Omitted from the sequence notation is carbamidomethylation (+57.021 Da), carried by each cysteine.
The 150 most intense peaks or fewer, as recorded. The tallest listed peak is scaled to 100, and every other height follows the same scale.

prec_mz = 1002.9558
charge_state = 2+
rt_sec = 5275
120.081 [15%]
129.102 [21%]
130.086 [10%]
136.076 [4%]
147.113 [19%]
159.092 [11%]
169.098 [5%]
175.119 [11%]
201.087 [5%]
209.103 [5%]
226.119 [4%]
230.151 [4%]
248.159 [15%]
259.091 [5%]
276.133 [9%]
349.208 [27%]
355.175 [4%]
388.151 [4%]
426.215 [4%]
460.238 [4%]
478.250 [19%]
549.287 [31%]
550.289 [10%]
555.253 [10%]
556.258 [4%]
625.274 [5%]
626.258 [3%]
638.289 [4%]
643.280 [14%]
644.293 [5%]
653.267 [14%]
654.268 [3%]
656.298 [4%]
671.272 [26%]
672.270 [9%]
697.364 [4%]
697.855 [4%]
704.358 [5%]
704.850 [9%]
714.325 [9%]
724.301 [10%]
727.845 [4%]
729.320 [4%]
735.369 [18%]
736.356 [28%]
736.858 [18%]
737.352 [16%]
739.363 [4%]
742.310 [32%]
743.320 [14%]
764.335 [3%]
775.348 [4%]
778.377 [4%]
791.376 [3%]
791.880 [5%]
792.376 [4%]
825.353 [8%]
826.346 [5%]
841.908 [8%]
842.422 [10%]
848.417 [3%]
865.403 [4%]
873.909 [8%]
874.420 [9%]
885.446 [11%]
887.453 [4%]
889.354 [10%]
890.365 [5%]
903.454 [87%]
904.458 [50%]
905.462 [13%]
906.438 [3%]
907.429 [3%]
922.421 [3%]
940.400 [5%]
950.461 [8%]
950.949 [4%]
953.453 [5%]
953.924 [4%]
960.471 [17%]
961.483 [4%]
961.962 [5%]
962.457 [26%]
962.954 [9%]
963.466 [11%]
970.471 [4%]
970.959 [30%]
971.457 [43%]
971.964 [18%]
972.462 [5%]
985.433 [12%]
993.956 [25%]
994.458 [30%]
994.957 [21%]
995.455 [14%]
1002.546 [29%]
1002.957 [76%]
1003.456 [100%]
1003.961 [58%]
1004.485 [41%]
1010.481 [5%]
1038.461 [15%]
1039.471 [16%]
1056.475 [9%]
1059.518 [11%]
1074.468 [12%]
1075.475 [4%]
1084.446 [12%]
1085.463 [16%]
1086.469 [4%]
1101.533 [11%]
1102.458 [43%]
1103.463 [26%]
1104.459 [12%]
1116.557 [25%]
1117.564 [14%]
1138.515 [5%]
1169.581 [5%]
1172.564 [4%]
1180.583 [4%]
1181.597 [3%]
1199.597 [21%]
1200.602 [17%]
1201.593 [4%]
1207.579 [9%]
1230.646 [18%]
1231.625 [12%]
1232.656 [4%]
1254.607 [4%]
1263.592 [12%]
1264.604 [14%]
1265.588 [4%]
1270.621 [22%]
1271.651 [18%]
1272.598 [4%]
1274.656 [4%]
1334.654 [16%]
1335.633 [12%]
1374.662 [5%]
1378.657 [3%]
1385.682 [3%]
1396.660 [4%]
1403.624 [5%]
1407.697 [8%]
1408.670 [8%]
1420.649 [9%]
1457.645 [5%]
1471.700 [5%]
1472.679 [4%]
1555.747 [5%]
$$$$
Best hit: EEFQHAM(ox)GGVPAWAETTK
Conf.: 0.99
Modified residues: oxidation on M7
Molecular formula: C88H129N23O29S
Precursor error: -3.8 ppm
Cleavages seen: 12 of 17
Protein match: U3 small nucleolar RNA-associated protein 18 homolog (UTP18, Q9Y5J1)
Location: 184-201
Taxon: Homo sapiens
Order taken from the database: F3-Q4, G8-V10, P11-A12
Marked peaks:
m/z 120.081: imm. F
m/z 129.102: y1-H2O
m/z 130.086: y1-NH3
m/z 147.113: y1
m/z 159.092: imm. W
m/z 169.098: internal-PA
m/z 201.087: internal-AE
m/z 209.103: internal-HA
m/z 230.151: y2-H2O
m/z 248.159: y2
m/z 259.091: b2
m/z 276.133: internal-FQ
m/z 349.208: y3
m/z 355.175: internal-PAW
m/z 388.151: b3-H2O
m/z 426.215: internal-PAWA
m/z 460.238: y4-H2O
m/z 478.250: y4
m/z 549.287: y5
m/z 550.289: y5 M+1
m/z 555.253: internal-PAWAE
m/z 556.258: internal-PAWAE M+1
m/z 643.280: a5
m/z 653.267: b5-H2O
m/z 654.268: b5-H2O M+1
m/z 656.298: internal-PAWAET
m/z 671.272: b5
m/z 672.270: b5 M+1
m/z 704.358: y14-CH4SO++
m/z 724.301: b6-H2O
m/z 727.845: y14-NH3++
m/z 735.369: y6
m/z 736.356: y14++
m/z 736.858: y14++ M+1
m/z 742.310: b6
m/z 743.320: b6 M+1
m/z 764.335: b14++
m/z 791.376: y15-H2O++
m/z 791.880: y15-NH3++
m/z 792.376: y15-NH3++ M+1
m/z 825.353: b7-CH4SO
m/z 865.403: y16-NH3++
m/z 873.909: y16++
m/z 885.446: y8-H2O
m/z 889.354: b7
m/z 890.365: b7 M+1
m/z 903.454: y8
m/z 904.458: y8 M+1
m/z 905.462: y8 M+2
m/z 970.959: parent-CH4SO++
m/z 971.457: parent-CH4SO++ M+1
m/z 971.964: parent-CH4SO++ M+2
m/z 972.462: parent-CH4SO++ M+3
m/z 993.956: parent-H2O++
m/z 994.458: parent-H2O++ M+1
m/z 994.957: parent-H2O++ M+2
m/z 995.455: parent-H2O++ M+3
m/z 1002.957: parent++
m/z 1003.456: parent++ M+1
m/z 1003.961: parent++ M+2
m/z 1038.461: b10-CH4SO
m/z 1039.471: b10-CH4SO M+1
m/z 1074.468: a10
m/z 1075.475: a10 M+1
m/z 1084.446: b10-H2O
m/z 1102.458: b10
m/z 1103.463: b10 M+1
m/z 1104.459: b10 M+2
m/z 1116.557: y11
m/z 1117.564: y11 M+1
m/z 1199.597: y12-CH4SO
m/z 1200.602: y12-CH4SO M+1
m/z 1263.592: y12
m/z 1264.604: y12 M+1
m/z 1334.654: y13
m/z 1407.697: y14-CH4SO
m/z 1471.700: y14

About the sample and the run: Origin (species): Homo sapiens. Experimental condition: run type: fraction series; strain: HEK293; material: cells; dose: 250 µg peptide; fraction: 03. Digested with trypsin. How were the ions fragmented? By HCD.